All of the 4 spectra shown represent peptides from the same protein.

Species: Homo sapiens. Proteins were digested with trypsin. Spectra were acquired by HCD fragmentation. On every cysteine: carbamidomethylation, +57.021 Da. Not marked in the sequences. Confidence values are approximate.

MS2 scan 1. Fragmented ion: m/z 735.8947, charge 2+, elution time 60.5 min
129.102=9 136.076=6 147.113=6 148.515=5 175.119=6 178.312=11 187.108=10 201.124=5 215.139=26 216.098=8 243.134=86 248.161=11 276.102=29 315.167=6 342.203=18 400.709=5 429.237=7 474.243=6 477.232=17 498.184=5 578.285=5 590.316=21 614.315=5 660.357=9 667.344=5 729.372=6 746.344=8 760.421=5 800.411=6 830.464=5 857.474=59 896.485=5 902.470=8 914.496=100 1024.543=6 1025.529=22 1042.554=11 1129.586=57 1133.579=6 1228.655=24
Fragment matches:
ion	m/z
y(1)-18	129.102
y(1)	147.113
int VS	187.108
a(2)	215.139
int SQ	216.098
b(2)	243.134
y(2)	248.161
int VSQ	315.167
b(3)	342.203
b(4)	429.237
y(4)	477.232
y(5)	590.316
b(6)	614.315
y(7)	760.421
y(8)	857.474
y(9)-18	896.485
y(9)	914.496
y(10)-18	1024.543
y(10)-17	1025.529
y(10)	1042.554
y(11)	1129.586
y(12)	1228.655
Assignment: LEVSQGPGLLNDTK
Posterior probability: 99%

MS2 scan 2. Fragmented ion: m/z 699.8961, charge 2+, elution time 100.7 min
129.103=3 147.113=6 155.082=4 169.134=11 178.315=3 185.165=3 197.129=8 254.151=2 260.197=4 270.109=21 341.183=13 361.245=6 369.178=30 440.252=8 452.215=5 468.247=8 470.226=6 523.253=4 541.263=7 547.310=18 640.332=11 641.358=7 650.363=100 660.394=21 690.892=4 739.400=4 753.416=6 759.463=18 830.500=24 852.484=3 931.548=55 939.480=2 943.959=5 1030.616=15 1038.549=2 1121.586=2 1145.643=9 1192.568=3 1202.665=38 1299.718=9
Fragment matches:
ion	m/z
y(1)-18	129.103
y(1)	147.113
int PG	155.082
a(2)	169.134
b(2)	197.129
b(3)	254.151
y(2)	260.197
int PGN(+0.98)	270.109
a(4)	341.183
y(3)	361.245
b(4)	369.178
a(5)	440.252
b(5)	468.247
int PGN(+0.98)VT	470.226
int PGN(+0.98)VTA	541.263
y(5)	547.310
b(7)	640.332
y(13)-18^2+	641.358
y(13)^2+	650.363
y(6)	660.394
parent-18^2+	690.892
b(8)	739.400
y(7)	759.463
y(8)	830.500
b(9)	852.484
y(9)	931.548
y(10)	1030.616
b(11)	1038.549
b(12)-18	1121.586
y(11)	1145.643
y(12)	1202.665
y(13)	1299.718
Assignment: VPGN(+0.98)VTAVLGETLK
Posterior probability: 99%

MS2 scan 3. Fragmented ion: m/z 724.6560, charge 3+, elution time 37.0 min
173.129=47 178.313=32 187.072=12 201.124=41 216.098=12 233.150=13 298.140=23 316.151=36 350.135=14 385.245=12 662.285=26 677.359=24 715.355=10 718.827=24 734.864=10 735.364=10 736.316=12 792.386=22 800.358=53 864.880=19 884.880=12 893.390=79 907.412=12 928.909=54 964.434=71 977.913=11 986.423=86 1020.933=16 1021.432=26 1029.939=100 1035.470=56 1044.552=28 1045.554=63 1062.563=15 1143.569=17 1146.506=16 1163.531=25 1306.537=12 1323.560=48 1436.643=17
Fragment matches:
ion	m/z
a(2)	173.129
int DA	187.072
b(2)	201.124
b(3)-18	298.140
b(3)	316.151
int GQ(+0.98)Y	350.135
y(12)^2+	662.285
y(6)	677.359
y(13)^2+	718.827
b(7)	736.316
y(7)	792.386
y(14)^2+	800.358
y(15)^2+	864.880
y(16)-17^2+	884.880
y(16)^2+	893.390
y(8)	907.412
y(17)^2+	928.909
y(9)	964.434
y(18)-17^2+	977.913
y(18)^2+	986.423
y(19)-18^2+	1020.933
y(19)-17^2+	1021.432
y(19)^2+	1029.939
y(10)	1035.470
y(11)-17	1146.506
y(11)	1163.531
y(12)-17	1306.537
y(12)	1323.560
y(13)	1436.643
Assignment: LSDAGQ(+0.98)YLCQAGDDSNSNKK
Posterior probability: 99%

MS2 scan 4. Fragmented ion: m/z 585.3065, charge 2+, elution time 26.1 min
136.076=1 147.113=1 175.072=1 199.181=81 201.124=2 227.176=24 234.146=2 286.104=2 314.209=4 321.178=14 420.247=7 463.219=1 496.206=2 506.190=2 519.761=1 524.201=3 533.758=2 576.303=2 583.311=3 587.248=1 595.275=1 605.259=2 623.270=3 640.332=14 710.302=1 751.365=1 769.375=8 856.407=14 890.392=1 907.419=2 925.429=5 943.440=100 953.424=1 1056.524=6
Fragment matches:
ion	m/z
immonium Y	136.076
y(1)	147.113
int SS	175.072
a(2)	199.181
int IS	201.124
b(2)	227.176
y(2)	234.146
b(3)	314.209
y(3)	321.178
y(4)	420.247
y(9)-18^2+	463.219
y(10)-18^2+	519.761
parent-18^2+	576.303
y(5)	583.311
y(6)	640.332
y(7)-18	751.365
y(7)	769.375
y(8)	856.407
y(9)-18	925.429
y(9)	943.440
y(10)	1056.524
Assignment: LISSEGYVSSK
Posterior probability: 99%

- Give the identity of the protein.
  Polymeric immunoglobulin receptor (PIGR, P01833).

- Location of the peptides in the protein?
  LISSEGYVSSK (67-77), LEVSQGPGLLNDTK (125-138), LSDAGQYLCQAGDDSNSNKK (212-231), VPGNVTAVLGETLK (466-479).

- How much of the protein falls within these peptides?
  Covered residues: 59/764 (8%).